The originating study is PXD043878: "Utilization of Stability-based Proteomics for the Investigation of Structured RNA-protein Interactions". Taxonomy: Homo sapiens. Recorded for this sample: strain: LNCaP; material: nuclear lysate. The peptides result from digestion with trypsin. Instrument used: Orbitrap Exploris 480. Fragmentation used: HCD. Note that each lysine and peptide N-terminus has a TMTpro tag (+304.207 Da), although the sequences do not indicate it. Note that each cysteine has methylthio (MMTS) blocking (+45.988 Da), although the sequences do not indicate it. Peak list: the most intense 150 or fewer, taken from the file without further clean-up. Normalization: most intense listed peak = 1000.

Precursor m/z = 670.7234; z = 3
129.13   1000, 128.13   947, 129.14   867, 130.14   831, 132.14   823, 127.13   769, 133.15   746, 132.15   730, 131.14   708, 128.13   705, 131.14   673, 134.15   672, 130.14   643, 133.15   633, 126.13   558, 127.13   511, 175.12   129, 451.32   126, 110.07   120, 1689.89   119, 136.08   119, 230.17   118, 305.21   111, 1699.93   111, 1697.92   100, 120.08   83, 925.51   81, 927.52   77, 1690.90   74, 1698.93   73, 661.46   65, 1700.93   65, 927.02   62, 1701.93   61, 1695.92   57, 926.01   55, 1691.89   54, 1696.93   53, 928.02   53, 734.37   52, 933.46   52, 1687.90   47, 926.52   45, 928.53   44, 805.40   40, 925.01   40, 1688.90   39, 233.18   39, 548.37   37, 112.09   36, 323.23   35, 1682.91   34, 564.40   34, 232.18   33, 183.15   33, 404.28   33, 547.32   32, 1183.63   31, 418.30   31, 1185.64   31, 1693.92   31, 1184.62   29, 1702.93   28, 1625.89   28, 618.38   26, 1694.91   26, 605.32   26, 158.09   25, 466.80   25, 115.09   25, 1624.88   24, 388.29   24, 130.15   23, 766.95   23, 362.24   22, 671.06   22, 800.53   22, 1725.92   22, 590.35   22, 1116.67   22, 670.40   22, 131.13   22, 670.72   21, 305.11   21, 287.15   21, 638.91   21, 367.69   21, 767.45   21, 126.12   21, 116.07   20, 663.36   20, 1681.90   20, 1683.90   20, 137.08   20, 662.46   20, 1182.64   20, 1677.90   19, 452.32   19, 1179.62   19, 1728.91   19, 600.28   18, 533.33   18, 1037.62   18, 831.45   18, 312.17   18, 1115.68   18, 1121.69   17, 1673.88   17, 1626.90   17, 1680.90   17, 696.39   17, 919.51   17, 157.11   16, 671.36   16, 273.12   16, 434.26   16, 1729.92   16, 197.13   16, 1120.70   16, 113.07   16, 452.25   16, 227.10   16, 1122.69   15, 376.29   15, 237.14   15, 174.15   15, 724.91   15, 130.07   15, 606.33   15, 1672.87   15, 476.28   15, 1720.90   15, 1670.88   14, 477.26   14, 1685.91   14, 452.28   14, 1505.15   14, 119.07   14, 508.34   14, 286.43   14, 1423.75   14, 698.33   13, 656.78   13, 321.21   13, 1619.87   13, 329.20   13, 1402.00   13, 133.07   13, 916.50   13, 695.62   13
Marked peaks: [(129.13, "reporter"), (128.13, "reporter"), (129.14, "reporter"), (130.14, "reporter"), (132.14, "reporter"), (127.13, "reporter"), (133.15, "reporter"), (132.15, "reporter"), (131.14, "reporter"), (128.13, "reporter"), (131.14, "reporter"), (134.15, "reporter"), (130.14, "reporter"), (133.15, "reporter"), (126.13, "reporter"), (127.13, "reporter"), (451.32, "y1"), (305.21, "tag ion"), (120.08, "F immonium"), (661.46, "y3"), (734.37, "b4"), (933.46, "b6"), (805.40, "b5"), (112.09, "R-17 immonium"), (564.40, "y2"), (605.32, "b3"), (130.15, "reporter"), (362.24, "b1"), (671.06, "precursor(3+) 13C"), (800.53, "y4-17"), (131.13, "reporter"), (670.72, "precursor(3+)"), (638.91, "y8(2+)"), (126.12, "reporter"), (662.46, "y3 13C"), (452.32, "y1 13C"), (606.33, "b3 13C"), (476.28, "b2")]
Peptide call: GNEEAQIFRPLK - 99%
PTMs: only the fixed ones
Theoretical neutral mass: 2009.1555 Da
Precursor error: -3.5 ppm
Share of listed intensity explained: 78%
Cleavages seen: 9 of 11
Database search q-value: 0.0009
From protein: 116 kDa U5 small nuclear ribonucleoprotein component (EFTUD2, Q15029)
Protein's organism: Homo sapiens